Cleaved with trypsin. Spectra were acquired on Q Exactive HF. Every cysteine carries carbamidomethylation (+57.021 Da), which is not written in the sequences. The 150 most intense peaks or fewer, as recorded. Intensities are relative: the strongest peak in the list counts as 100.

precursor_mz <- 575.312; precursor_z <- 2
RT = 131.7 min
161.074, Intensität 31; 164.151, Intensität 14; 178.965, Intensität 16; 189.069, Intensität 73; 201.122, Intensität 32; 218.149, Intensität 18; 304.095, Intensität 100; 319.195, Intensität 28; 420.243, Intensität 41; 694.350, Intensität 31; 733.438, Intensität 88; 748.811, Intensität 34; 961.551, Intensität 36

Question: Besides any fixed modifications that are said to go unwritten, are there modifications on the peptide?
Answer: No modifications to list.

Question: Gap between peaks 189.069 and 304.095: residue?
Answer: It works out to 115.026, which fits aspartate (D) (residue mass 115.027).

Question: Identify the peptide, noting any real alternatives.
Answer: GMDISIITTAK - 99%

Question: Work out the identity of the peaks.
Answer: 161.074 = a(2); 189.069 = b(2); 201.122 = y(2)-NH3; 218.149 = y(2); 304.095 = b(3); 319.195 = y(3); 420.243 = y(4); 733.438 = y(7); 961.551 = y(9)